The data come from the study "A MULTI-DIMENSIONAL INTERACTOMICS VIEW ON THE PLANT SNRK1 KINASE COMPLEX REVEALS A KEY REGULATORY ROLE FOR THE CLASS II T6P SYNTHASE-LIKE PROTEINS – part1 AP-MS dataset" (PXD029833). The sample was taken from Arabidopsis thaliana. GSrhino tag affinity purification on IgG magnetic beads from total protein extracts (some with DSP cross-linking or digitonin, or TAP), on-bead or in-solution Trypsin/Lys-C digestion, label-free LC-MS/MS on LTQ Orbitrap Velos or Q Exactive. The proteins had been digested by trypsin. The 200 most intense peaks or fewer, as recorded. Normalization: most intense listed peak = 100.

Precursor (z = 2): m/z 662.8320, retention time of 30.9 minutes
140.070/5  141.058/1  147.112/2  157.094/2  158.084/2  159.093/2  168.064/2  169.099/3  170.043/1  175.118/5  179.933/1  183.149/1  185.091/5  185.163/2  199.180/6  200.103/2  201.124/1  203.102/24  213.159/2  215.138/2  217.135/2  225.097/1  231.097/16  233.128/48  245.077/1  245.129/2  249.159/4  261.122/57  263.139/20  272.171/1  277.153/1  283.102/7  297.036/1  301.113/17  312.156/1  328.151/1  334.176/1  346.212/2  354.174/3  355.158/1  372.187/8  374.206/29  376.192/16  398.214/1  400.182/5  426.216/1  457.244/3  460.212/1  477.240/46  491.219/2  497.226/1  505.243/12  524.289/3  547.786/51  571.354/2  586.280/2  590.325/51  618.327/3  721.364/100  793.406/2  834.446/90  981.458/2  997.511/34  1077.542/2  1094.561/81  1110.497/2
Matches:
  TEPYIMITGSGR 0.99
Calculated mass: 1323.6493 Da | Precursor mass error: +0.1 ppm | Order taken from the database: T1-E2, G9-G11
Peak assignments:
y1: 175.118
a2: 203.102
IT internal: 215.138
IM-CO internal: 217.135
b2: 231.097
PY-CO internal: 233.128
IM internal: 245.129
YI-CO internal: 249.159
PY internal: 261.122
YI internal: 277.153
b3: 328.151
PYI internal: 374.206
y4: 376.192
y5-NH3: 460.212
y5: 477.240
PYIM internal: 505.243
y10^2+: 547.786
b5-H2O: 586.280
y6: 590.325
PYIMI internal: 618.327
y7: 721.364
y8: 834.446
y9: 997.511
y10-NH3: 1077.542
y10: 1094.561